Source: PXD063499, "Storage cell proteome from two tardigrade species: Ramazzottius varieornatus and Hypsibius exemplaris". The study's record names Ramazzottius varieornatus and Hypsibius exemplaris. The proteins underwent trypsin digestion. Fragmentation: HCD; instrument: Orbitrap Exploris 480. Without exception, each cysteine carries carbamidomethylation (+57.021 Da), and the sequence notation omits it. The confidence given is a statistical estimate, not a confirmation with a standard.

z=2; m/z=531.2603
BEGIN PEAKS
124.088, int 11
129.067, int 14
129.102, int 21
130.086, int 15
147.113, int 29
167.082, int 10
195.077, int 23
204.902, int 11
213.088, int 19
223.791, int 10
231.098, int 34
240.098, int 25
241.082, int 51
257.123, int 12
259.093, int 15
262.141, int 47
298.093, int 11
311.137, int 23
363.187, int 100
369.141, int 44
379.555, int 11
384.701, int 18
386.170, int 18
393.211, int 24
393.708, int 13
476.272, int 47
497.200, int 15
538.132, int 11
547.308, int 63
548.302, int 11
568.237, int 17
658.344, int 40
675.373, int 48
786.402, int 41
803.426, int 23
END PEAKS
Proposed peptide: EEQQALTDK
ID confidence: near certain
Modifications: none | Formula: C43H72N12O19 | Calculated monoisotopic mass: 1060.5037 Da | Share of listed intensity explained: 77% | Bond coverage: 7 of 8 | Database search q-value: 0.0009 | Protein: Small ribosomal subunit protein uS2 (BV898_16183, A0A9X6RLK2) | Protein's organism: Hypsibius exemplaris | Observed mass: 1060.506 Da | Stretches of unproven order: none
Assigned peaks:
129.10: y_1-H2O
130.09: y_1-NH3
147.11: y_1
231.10: a_2
241.08: b_2-H2O
257.12: int QQ
259.09: b_2
262.14: y_2
363.19: y_3
369.14: b_3-H2O
386.17: int EQQ
393.21: y_7-H2O^2
393.71: y_7-NH3^2
476.27: y_4
497.20: b_4-H2O
547.31: y_5
568.24: b_5-H2O
658.34: y_6-NH3
675.37: y_6
786.40: y_7-NH3
803.43: y_7